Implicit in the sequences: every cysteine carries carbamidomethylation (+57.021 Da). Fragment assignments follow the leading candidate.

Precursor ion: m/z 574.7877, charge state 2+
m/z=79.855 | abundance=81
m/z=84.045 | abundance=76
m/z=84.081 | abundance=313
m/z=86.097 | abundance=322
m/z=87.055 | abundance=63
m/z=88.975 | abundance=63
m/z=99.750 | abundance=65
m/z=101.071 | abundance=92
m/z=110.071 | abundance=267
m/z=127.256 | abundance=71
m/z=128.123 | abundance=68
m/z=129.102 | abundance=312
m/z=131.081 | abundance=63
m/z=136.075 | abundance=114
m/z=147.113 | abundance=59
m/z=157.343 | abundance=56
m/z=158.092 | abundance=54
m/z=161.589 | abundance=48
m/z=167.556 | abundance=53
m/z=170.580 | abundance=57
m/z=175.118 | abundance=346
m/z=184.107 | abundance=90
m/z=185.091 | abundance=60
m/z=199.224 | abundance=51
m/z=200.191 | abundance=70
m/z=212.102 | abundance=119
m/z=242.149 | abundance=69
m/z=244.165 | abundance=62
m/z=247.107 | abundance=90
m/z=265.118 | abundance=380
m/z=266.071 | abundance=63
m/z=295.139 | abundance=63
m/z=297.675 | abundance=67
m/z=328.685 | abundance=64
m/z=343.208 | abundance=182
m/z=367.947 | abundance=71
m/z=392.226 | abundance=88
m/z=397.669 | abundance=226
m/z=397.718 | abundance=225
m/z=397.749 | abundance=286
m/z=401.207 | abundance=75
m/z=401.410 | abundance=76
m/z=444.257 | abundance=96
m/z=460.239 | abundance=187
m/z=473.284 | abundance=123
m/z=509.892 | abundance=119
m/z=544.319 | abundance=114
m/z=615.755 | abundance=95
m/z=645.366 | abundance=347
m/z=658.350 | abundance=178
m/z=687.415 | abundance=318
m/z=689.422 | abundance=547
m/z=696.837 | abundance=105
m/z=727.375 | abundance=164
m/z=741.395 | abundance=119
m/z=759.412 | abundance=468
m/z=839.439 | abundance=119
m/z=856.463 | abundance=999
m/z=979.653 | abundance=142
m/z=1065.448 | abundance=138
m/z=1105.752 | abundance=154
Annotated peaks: 84.045 is E-H2O immonium, 87.055 is N immonium, 101.071 is Q immonium, 136.075 is Y immonium, 158.092 is y1-NH3, 175.118 is y1, 265.118 is a2, 473.284 is y4, 544.319 is y5, 645.366 is y6, 741.395 is y7-H2O, 759.412 is y7, 839.439 is y8-NH3, 856.463 is y8
Assignment: EYPNTAQAVR
Match confidence: 99%
Could also be: -
Modified residues: none; Share of listed intensity explained: 35%; Backbone bonds with an ion: 6 of 9; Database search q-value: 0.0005; Precursor neutral mass: 1147.561 Da; Stretches of unproven order: E1-Y2, Q7-V9

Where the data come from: In terms of species, the sample is from Schistosoma mansoni. Sample conditions: material: esophageal fragment of adult worm; time: adult, 45 days after mouse infection. Enzymatic digestion was performed using trypsin. Run on Q Exactive HF.